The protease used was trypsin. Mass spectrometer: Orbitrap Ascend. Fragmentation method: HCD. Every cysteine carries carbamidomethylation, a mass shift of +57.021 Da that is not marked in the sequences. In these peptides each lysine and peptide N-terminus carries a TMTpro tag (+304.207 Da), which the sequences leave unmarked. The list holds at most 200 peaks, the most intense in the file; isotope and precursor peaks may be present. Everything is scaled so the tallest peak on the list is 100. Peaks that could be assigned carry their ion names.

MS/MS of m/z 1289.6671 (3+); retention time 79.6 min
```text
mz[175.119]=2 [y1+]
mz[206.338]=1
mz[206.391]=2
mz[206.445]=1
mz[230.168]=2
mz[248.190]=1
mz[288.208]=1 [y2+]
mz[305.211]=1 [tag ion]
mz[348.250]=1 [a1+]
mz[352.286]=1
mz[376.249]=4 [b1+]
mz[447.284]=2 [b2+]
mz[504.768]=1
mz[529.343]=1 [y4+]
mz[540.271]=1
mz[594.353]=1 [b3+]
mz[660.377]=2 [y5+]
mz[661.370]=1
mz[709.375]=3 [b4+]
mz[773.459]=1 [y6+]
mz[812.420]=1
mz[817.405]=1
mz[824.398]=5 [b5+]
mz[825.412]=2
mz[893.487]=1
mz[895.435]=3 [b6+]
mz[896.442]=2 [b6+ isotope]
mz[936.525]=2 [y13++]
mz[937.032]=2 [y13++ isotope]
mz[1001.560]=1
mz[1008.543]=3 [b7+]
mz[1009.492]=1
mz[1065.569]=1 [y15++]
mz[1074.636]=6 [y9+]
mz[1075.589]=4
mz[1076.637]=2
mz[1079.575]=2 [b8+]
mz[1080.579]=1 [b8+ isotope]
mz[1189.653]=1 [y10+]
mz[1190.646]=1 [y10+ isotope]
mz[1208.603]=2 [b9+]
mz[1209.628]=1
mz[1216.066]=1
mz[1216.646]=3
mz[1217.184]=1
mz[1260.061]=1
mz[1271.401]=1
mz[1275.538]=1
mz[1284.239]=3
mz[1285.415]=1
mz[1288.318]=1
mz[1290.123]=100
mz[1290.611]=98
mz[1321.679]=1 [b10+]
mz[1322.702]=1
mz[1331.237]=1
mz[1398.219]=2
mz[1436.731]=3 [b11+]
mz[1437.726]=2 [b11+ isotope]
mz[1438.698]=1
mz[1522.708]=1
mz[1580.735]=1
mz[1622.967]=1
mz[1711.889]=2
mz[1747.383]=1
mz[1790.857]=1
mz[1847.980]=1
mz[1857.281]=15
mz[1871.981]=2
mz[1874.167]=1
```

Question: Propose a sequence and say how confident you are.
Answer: AAFDDAIAELDTLSEESYKDSTLIMQLLR, 0.99